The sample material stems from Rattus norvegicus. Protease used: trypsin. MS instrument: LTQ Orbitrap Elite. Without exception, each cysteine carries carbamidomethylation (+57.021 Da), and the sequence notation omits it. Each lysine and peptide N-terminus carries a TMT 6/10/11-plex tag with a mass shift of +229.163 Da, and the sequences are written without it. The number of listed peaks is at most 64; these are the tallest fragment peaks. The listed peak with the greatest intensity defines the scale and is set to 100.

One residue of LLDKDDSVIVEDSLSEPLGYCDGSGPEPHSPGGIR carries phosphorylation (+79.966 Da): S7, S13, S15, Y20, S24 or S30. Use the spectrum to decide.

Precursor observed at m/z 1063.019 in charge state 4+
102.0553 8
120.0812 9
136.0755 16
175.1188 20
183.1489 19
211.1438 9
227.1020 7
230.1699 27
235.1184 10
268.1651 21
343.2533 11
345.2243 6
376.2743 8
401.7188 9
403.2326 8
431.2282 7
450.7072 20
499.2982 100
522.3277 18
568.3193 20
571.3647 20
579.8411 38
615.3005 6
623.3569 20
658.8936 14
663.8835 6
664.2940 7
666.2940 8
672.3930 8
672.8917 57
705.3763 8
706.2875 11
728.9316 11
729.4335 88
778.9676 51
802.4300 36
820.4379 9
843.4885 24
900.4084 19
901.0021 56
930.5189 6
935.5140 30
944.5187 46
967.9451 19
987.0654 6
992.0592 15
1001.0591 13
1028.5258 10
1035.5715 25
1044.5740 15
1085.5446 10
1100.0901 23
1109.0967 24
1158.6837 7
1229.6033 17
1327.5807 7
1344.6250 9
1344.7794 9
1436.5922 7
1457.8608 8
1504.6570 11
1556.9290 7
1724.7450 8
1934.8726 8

The fragment evidence, y8++ at 450.7072, y6 at 666.2940 and y8 at 900.4084, agrees with S30 but not with S24. Looking at y8++ at 450.7072, y6 at 666.2940 and y8 at 900.4084, the match is with S30, not with Y20. y8++ at 450.7072, y8 at 900.4084 and b16++ at 1109.0967: consistent with S30, not with S15. The modification lies on S30, hence LLDKDDSVIVEDSLSEPLGYCDGSGPEPHS[+79.9663]PGGIR.

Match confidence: 0.99
Interpreted peaks: 102.0553 is E immonium; 136.0755 is Y immonium; 175.1188 is y1; 183.1489 is internal PL-CO; 211.1438 is internal PL; 227.1020 is internal EP; 230.1699 is cleaved tag; 235.1184 is internal PH; 268.1651 is internal PLG; 343.2533 is b1; 345.2243 is y3; 401.7188 is y8-H3PO4++; 431.2282 is internal PLGY; 450.7072 is y8++; 499.2982 is y5; 522.3277 is b5++; 568.3193 is y6-H3PO4; 571.3647 is b3; 579.8411 is b6++; 615.3005 is y13-H3PO4++; 623.3569 is b7++; 663.8835 is b8-H2O++; 664.2940 is y13++; 666.2940 is y6; 672.8917 is b8++; 705.3763 is y7-H3PO4; 706.2875 is internal PLGYCD; 729.4335 is b9++; 778.9676 is b10++; 802.4300 is y8-H3PO4; 843.4885 is b11++; 900.4084 is y8; 901.0021 is b12++; 935.5140 is b13-H2O++; 944.5187 is b13++; 967.9451 is y19-H3PO4++; 992.0592 is b14-H2O++; 1001.0591 is b14++; 1028.5258 is y10-H3PO4; 1035.5715 is b15-H2O++; 1044.5740 is b15++; 1085.5446 is y11-H3PO4; 1100.0901 is b16-H2O++; 1109.0967 is b16++; 1158.6837 is b6; 1229.6033 is y13-H3PO4; 1327.5807 is y13; 1344.6250 is y14-H3PO4; 1344.7794 is b8; 1457.8608 is b9; 1504.6570 is y15-H3PO4; 1556.9290 is b10; 1724.7450 is y17-H3PO4; 1934.8726 is y19-H3PO4